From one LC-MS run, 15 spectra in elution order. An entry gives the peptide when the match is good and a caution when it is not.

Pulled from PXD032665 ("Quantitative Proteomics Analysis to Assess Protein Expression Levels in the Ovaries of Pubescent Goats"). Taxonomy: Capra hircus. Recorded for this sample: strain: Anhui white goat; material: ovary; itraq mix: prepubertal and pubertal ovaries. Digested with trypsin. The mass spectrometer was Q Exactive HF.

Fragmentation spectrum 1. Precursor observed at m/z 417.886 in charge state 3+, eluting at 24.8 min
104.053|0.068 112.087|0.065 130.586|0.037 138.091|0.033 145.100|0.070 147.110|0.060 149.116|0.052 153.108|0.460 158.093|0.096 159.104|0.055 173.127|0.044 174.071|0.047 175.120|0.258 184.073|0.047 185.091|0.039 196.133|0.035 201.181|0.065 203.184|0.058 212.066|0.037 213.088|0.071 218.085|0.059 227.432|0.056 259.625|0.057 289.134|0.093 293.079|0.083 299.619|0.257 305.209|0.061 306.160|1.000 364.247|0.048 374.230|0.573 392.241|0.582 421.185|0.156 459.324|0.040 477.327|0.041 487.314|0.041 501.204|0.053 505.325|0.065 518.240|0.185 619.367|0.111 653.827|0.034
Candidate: (itraq8)-SINNPDMR isolated at M+1 - 98%
Share of listed intensity explained: 57%
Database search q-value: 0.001
From protein: ATP-citrate synthase (ACLY, A0A452FSK9)
Protein positions: 979-986
Observed mass: 1250.636 Da (M+1 peak)
Interpreted peaks: y1 at 175.120, y2 at 306.160, y3 at 421.185, y4 at 518.240, y4++ at 259.625, b1 at 392.241, b2 at 505.325, b3 at 619.367, y1-NH3 at 158.093, y2-NH3 at 289.134, y4-NH3 at 501.204, b2-H2O at 487.314, a1 at 364.247, a2 at 477.327, internal PD-CO at 185.091, internal PD at 213.088, imm(M) at 104.053, imm(R-NH3) at 112.087

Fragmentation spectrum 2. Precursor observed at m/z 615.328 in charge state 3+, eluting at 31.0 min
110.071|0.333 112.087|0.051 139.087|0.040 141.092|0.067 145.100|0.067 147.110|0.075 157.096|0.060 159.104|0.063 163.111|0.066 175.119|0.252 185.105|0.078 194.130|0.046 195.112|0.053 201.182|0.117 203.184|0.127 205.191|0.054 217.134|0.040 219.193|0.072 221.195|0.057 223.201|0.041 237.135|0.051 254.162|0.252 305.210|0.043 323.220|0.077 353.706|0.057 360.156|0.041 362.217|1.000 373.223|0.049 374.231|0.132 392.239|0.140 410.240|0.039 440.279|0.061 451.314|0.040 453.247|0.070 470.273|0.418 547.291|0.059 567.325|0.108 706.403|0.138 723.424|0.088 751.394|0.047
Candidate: (itraq8)-SPFN(deam)GPTDPRPPTR - 55% / (itraq8)-SPFNGPTDPRPPTR isolated at M+1 - 35%
Observed mass: 1842.962 Da
Interpreted peaks (top candidate): y1 at 175.119, y3 at 373.223, y4 at 470.273, y6 at 723.424, y6++ at 362.217, y10++ at 547.291, b4 at 751.394, y4-NH3 at 453.247, y6-NH3 at 706.403, y6-NH3++ at 353.706, internal PP at 195.112, internal PR at 254.162, internal PFN(deam) at 360.156, imm(R-NH3) at 112.087

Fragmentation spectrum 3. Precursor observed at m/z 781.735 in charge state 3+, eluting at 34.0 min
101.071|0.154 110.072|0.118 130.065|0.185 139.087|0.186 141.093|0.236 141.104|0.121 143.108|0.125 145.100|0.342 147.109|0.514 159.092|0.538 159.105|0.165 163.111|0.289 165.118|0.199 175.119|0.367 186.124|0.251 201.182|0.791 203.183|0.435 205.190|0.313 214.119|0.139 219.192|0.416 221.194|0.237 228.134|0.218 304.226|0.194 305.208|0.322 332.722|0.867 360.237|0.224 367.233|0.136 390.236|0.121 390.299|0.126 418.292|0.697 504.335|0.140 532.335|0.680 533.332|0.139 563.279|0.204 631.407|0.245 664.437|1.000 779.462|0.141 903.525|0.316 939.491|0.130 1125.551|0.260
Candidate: (itraq8)-INVSGQWEGEC(cam)N(deam)GK(itraq8)R - 99%
Share of listed intensity explained: 55%
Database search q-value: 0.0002
Observed mass: 2342.183 Da
Interpreted peaks: y1 at 175.119, y3 at 664.437, y3++ at 332.722, y4 at 779.462, y4++ at 390.236, y5 at 939.491, y7 at 1125.551, y7++ at 563.279, b1 at 418.292, b2 at 532.335, b3 at 631.407, b6 at 903.525, a1 at 390.299, a2 at 504.335, internal NV-CO at 186.124, internal NV at 214.119, imm(Q) at 101.071, imm(W) at 159.092, intact tag at 305.208

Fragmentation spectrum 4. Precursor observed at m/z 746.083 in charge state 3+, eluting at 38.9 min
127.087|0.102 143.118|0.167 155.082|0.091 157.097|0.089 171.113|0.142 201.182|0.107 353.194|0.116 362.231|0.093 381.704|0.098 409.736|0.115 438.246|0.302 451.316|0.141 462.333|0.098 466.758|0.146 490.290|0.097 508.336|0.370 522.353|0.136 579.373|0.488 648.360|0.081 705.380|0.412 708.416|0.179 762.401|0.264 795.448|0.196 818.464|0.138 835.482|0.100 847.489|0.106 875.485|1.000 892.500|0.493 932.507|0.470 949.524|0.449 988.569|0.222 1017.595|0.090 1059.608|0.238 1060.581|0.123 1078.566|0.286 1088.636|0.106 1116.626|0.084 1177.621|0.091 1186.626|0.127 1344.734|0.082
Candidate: (itraq8)-GAGTGGLGLAVEGPSE(cam)AK(itraq8) - 70% / something else - 30%
Observed mass: 2235.227 Da
Interpreted peaks: y1 at 451.316, y2 at 522.353, y3 at 708.416, y4 at 795.448, y5 at 892.500, y6 at 949.524, y7 at 1078.566, y8 at 1177.621, b1 at 362.231, b3 at 490.290, b5 at 648.360, b6 at 705.380, b7 at 818.464, b8 at 875.485, b9 at 988.569, b10 at 1059.608, b13 at 1344.734, a8 at 847.489, internal GP-CO at 127.087, internal GL-CO at 143.118, internal GP at 155.082, internal GL at 171.113

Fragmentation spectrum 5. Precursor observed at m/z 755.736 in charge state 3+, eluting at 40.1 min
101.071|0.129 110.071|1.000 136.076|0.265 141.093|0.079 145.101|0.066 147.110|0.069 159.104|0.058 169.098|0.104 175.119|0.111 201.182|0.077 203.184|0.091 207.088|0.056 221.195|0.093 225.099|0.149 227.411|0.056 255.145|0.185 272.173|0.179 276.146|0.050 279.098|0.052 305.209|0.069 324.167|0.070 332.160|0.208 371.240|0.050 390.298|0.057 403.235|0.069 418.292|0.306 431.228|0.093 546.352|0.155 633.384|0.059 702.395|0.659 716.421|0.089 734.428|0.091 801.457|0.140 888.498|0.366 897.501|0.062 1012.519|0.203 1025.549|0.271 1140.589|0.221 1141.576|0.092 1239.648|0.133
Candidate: (itraq8)-IQSTYDQVHSVPAYVPR isolated at M+1 - 99%
Share of listed intensity explained: 87%
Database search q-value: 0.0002
Observed mass: 2264.186 Da (M+1 peak)
Interpreted peaks: y1 at 175.119, y2 at 272.173, y3 at 371.240, y6 at 702.395, y7 at 801.457, y8 at 888.498, y9 at 1025.549, b1 at 418.292, b2 at 546.352, b3 at 633.384, b4 at 734.428, b5 at 897.501, b6 at 1012.519, b7 at 1140.589, b8 at 1239.648, y2-NH3 at 255.145, b4-H2O at 716.421, a1 at 390.298, internal PA at 169.098, internal HS-H2O at 207.088, internal HS at 225.099, internal YD at 279.098, internal VHS at 324.167, internal PAY at 332.160, internal VPAY at 431.228, imm(Q) at 101.071, imm(H) at 110.071, imm(Y) at 136.076, intact tag at 305.209

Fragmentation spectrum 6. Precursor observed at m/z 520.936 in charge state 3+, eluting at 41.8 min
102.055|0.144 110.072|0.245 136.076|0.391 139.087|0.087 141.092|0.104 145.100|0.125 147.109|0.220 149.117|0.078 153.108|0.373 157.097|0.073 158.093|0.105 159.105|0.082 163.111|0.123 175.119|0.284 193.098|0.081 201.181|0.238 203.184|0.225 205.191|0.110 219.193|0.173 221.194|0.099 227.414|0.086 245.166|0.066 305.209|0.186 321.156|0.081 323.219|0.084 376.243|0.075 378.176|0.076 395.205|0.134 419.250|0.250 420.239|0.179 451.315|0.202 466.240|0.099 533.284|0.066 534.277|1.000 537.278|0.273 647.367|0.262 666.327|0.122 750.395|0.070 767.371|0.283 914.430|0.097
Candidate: (itraq8)-N(deam)NLFTEAAGYR - 65% / (itraq8)-NN(deam)LFTEAAGYR - 35%
Observed mass: 1559.786 Da
Interpreted peaks (top candidate): y1 at 175.119, y3 at 395.205, y4 at 466.240, y5 at 537.278, y6 at 666.327, y7 at 767.371, y8 at 914.430, b1 at 420.239, b2 at 534.277, b3 at 647.367, y1-NH3 at 158.093, y2-NH3 at 321.156, y3-NH3 at 378.176, imm(E) at 102.055, imm(Y) at 136.076

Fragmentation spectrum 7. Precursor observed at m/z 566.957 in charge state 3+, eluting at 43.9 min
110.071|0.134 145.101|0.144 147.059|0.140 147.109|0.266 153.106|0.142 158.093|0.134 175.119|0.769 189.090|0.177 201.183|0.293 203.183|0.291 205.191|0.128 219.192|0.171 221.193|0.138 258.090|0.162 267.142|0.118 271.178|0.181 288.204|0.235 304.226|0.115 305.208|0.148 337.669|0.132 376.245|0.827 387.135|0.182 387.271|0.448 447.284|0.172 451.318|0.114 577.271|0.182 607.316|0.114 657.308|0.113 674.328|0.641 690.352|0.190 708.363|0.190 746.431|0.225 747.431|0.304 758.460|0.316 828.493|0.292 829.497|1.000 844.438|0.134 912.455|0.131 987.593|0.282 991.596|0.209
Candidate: (itraq8)-AC(pam)GTFGIPC(cam)ELR - 70% / something else - 30%
Observed mass: 1697.849 Da
Interpreted peaks: y1 at 175.119, y2 at 288.204, y4 at 577.271, y5 at 674.328, y5++ at 337.669, y7 at 844.438, b1 at 376.245, b3 at 607.316, b4 at 708.363, b6 at 912.455, y1-NH3 at 158.093, y2-NH3 at 271.178, y5-NH3 at 657.308, b4-H2O at 690.352, internal PC(cam)E at 387.135

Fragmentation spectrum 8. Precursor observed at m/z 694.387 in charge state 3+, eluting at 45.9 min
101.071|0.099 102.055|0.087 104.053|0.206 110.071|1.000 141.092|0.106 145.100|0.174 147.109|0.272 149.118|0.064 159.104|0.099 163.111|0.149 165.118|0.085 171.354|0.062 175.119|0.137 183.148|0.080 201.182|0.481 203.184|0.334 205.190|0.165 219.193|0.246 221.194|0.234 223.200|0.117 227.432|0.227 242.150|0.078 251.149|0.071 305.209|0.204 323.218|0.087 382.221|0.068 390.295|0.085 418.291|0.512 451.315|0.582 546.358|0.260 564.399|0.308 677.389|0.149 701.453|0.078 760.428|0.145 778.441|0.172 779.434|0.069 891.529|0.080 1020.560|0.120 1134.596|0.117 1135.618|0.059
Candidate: (itraq8)-LQMTIENMNHLK(itraq8) isolated at M+1 - 98%
Share of listed intensity explained: 56%
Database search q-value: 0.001
Observed mass: 2080.139 Da (M+1 peak)
Interpreted peaks: y1 at 451.315, y2 at 564.399, y3 at 701.453, b1 at 418.291, b2 at 546.358, b3 at 677.389, b4 at 778.441, b5 at 891.529, b6 at 1020.560, b7 at 1134.596, b4-H2O at 760.428, a1 at 390.295, internal HL at 251.149, imm(Q) at 101.071, imm(E) at 102.055, imm(M) at 104.053, imm(H) at 110.071, intact tag at 305.209

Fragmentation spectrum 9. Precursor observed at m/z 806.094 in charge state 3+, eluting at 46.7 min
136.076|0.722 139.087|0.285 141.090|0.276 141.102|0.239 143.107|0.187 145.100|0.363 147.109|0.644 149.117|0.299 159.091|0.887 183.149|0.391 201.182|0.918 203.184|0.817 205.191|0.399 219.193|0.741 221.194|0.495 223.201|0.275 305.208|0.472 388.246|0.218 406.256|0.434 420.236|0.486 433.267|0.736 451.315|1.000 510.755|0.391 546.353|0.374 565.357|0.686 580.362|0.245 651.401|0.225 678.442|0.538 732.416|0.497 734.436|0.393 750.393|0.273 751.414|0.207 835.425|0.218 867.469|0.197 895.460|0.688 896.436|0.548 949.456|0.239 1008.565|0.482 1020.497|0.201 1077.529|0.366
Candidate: (itraq8)-QLC(pam)DNAGFDATNILNK(itraq8) - 75% / something else - 25%
Observed mass: 2415.260 Da
Interpreted peaks: y1 at 451.315, y2 at 565.357, y3 at 678.442, b1 at 433.267, b2 at 546.353, b4 at 835.425, b5 at 949.456, b6 at 1020.497, b7 at 1077.529, intact tag at 305.208

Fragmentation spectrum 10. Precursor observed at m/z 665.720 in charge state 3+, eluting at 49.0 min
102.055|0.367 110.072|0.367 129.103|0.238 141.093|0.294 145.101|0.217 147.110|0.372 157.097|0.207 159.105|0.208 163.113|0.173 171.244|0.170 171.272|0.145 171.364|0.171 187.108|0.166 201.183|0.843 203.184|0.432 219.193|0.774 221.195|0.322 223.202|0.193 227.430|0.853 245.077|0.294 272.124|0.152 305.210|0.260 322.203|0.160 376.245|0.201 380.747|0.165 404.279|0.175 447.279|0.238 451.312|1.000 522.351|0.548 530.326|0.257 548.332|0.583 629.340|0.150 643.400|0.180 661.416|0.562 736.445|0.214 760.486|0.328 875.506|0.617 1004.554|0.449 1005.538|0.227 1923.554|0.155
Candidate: (itraq8)-AATLVDEVGVDVAK(itraq8) - 99%
Share of listed intensity explained: 44%
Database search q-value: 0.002
Observed mass: 1994.138 Da
Interpreted peaks: y1 at 451.312, y2 at 522.351, y4 at 736.445, b1 at 376.245, b2 at 447.279, b3 at 548.332, b4 at 661.416, b5 at 760.486, b6 at 875.506, b7 at 1004.554, b3-H2O at 530.326, b4-H2O at 643.400, internal GVD at 272.124, imm(E) at 102.055, intact tag at 305.210

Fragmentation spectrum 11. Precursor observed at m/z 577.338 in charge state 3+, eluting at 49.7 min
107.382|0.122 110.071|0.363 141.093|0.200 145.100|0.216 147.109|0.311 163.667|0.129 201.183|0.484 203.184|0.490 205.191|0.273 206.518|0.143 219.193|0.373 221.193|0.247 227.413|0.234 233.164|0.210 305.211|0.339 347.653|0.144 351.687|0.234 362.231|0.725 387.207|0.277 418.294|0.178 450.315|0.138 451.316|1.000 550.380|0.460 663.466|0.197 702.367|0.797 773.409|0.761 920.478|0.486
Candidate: (itraq8)-GPQN(deam)AFFLVK(itraq8) - 95%
Share of listed intensity explained: 50%
From protein: TEA domain transcription factor 1 (TEAD1, A0A452EPT3)
Protein positions: 290-299
Observed mass: 1728.992 Da
Interpreted peaks: y1 at 451.316, y2 at 550.380, y3 at 663.466, b1 at 362.231, b4 at 702.367, b5 at 773.409, b6 at 920.478, intact tag at 305.211

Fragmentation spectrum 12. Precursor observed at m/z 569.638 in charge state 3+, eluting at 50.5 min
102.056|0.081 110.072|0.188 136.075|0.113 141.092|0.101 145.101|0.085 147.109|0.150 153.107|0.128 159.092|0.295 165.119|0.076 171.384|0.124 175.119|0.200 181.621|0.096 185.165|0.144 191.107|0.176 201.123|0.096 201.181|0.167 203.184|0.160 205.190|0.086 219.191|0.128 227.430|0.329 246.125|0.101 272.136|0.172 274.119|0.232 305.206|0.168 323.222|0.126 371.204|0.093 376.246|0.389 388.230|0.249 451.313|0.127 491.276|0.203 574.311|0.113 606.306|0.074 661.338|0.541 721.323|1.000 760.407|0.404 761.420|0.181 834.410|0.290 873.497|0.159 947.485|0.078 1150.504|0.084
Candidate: (itraq8)-AN(deam)DDIIVSWVNR - 99%
Share of listed intensity explained: 60%
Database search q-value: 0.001
From protein: Plastin-3 (PLS3, A0A452F6N4)
Protein positions: 528-539
Observed mass: 1705.892 Da
Interpreted peaks: y1 at 175.119, y3 at 388.230, y4 at 574.311, y5 at 661.338, y6 at 760.407, y7 at 873.497, b1 at 376.246, b2 at 491.276, b3 at 606.306, b4 at 721.323, b5 at 834.410, b6 at 947.485, y2-NH3 at 272.136, y3-NH3 at 371.204, internal SW-CO at 246.125, internal SW at 274.119, imm(W) at 159.092

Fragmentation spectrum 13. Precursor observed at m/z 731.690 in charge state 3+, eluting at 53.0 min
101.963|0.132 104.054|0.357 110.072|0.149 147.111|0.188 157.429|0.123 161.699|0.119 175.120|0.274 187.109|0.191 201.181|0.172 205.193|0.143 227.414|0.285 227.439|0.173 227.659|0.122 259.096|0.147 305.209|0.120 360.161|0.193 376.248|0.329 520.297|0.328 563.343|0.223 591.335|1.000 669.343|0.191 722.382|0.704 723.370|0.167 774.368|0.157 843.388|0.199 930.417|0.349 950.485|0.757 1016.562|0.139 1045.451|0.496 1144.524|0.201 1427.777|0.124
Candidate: (itraq8)-ASGAMLDVVDSC(pam)SMLYR - 90%
Share of listed intensity explained: 68%
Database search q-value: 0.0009
Observed mass: 2192.048 Da
Interpreted peaks: y1 at 175.120, y5 at 669.343, y6 at 843.388, y7 at 930.417, y8 at 1045.451, y9 at 1144.524, b1 at 376.248, b3 at 520.297, b4 at 591.335, b5 at 722.382, b7 at 950.485, a4 at 563.343, internal MLD at 360.161, imm(M) at 104.054

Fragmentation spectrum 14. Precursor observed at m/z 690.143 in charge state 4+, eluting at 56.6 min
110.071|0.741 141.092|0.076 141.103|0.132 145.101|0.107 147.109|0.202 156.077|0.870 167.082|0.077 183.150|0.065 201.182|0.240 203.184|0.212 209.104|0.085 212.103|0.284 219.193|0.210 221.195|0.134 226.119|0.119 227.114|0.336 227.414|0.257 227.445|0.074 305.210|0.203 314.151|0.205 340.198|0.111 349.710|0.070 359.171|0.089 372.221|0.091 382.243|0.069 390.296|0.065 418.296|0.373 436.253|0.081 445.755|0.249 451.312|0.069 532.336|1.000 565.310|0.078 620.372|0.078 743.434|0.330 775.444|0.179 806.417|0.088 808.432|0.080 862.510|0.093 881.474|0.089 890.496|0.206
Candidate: (itraq8)-LNPNFLVDFGK(itraq8)EPLGPALAH - 90%
Share of listed intensity explained: 65%
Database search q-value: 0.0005
Observed mass: 2756.543 Da
Interpreted peaks: y1 at 156.077, y2 at 227.114, y3 at 340.198, y6 at 565.310, y8 at 775.444, b1 at 418.296, b2 at 532.336, b4 at 743.434, b5 at 890.496, y2-H2O at 209.104, a1 at 390.296, a5 at 862.510, internal NP at 212.103, internal GPA at 226.119, internal PNF at 359.171, internal PLGPA at 436.253, imm(H) at 110.071, intact tag at 305.210

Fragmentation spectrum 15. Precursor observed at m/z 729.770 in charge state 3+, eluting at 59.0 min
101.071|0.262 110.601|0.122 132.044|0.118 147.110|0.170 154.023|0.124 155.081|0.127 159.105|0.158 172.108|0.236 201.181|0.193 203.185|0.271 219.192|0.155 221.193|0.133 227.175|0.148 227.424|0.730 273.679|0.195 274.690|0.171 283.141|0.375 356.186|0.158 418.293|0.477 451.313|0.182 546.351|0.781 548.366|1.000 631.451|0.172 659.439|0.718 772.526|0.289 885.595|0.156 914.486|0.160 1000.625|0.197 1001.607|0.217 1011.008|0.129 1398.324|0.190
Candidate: (itraq8)-LQLILDQLDPGQPK(itraq8) isolated at M+1 - 98%
Share of listed intensity explained: 55%
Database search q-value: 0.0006
Observed mass: 2186.288 Da (M+1 peak)
Interpreted peaks: y1 at 451.313, y2 at 548.366, y2++ at 274.690, b1 at 418.293, b2 at 546.351, b3 at 659.439, b4 at 772.526, b5 at 885.595, b6 at 1000.625, a3 at 631.451, internal PG at 155.081, internal LI at 227.175, imm(Q) at 101.071